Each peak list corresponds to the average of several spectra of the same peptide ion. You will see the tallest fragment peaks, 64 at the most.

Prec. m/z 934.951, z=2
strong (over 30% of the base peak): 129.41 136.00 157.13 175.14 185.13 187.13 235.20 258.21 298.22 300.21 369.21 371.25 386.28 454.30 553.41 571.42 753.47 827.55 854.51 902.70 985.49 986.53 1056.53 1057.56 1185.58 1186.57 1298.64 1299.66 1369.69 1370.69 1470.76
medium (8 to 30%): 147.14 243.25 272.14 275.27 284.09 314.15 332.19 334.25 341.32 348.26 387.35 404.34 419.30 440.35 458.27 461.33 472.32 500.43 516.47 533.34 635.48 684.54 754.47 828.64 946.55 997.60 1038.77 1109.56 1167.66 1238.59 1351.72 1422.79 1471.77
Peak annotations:
1185.58,y10
300.21,b3
136.00,immonium Y
1298.64,y11
753.47,y6
1056.53,y9
985.49,y8
854.51,y7
1470.76,y13
185.13,b2
1369.69,y12
1370.69,y12 isotope
371.25,a4
571.42,b6
1057.56,y9 isotope
1299.66,y11 isotope
1186.57,y10 isotope
553.41,b6-H2O
986.53,y8 isotope
157.13,a2
500.43,b5
1471.77,y13 isotope
275.27,y2
147.14,y1
533.34,y4
1351.72,y12-H2O
472.32,a5
404.34,y3
754.47,y6 isotope
272.14,a3
997.60,b10-H2O
684.54,b7
Proposed peptides: {"LADVTAIEAMTGYEEQK": "high, 99%"}
Matched intensity: 61% | Cleavages seen: 14 of 16

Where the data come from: The sample was obtained from Zea mays. These are HCD spectra. Fragments were measured at unit resolution, so match them within 0.5 m/z.